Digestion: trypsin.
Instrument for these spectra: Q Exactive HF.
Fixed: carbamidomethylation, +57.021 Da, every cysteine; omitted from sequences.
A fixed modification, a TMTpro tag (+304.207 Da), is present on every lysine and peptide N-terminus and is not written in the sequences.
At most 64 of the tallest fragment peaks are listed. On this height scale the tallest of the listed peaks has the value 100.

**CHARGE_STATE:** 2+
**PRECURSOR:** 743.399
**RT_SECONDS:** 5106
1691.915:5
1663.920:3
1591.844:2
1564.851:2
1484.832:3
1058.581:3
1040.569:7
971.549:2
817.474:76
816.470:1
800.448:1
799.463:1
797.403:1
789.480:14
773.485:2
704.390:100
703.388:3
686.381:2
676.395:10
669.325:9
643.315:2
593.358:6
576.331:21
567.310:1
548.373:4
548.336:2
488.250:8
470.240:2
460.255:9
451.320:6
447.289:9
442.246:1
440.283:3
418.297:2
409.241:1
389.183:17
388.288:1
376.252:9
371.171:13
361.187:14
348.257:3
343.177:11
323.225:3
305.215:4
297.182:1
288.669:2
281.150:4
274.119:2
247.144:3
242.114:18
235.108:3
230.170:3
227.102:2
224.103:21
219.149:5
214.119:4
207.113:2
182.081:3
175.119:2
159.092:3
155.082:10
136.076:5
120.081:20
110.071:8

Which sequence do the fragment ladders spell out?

Precursor (2+) at m/z 743.399: neutral mass 1484.783 Da.

y ions read from the C-terminal end; the starting point is water plus a proton (19.018):
y1 182.081: +163.063 = Y
y2 281.150: +99.069 = V
y? 669.325: +388.175 = a gap, left open
Beyond the last y ion, up to the whole peptide (MH+): 816.47 = a gap, left open

b ladder (N-terminus first), start = proton (1.007):
b1 376.252: +375.245 = A with the terminal +304.21
b2 447.289: +71.037 = A
b3 576.331: +129.042 = E
b4 704.390: +128.059 = Q
b5 817.474: +113.084 = L/I
b7 971.549: +154.075 = a mass that would fit G + P
b8 1058.581: +87.032 = S
Delta (MH+ - H2O - last b): 409.20 = a gap, left open

b 1058.581 plus y 281.150 differs from the neutral mass plus two protons by 147.07 = F

Together the steps give AAEQL{154.075}SFVY, with each open stretch written as its mass. Any L could be I.

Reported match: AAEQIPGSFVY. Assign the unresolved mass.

154.075 Da is PG, whose residues add up to 154.074.
Peptide mass: 1484.784 Da (calculated).

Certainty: very strong, 99%
Matched peaks: 120.081: immonium F | 136.076: immonium Y | 155.082: internal PG | 182.081: y1 | 207.113: internal SF-CO | 219.149: internal FV-CO | 224.103: internal PGS-H2O | 235.108: internal SF | 242.114: internal PGS | 247.144: internal FV | 281.150: y2 | 305.215: cleaved tag | 348.257: a1 | 376.252: b1 | 389.183: internal PGSF | 447.289: b2 | 488.250: internal PGSFV | 548.336: a3 | 576.331: b3 | 669.325: y6 | 676.395: a4 | 686.381: b4-H2O | 704.390: b4 | 789.480: a5 | 799.463: b5-H2O | 800.448: b5-NH3 | 817.474: b5 | 971.549: b7 | 1040.569: b8-H2O | 1058.581: b8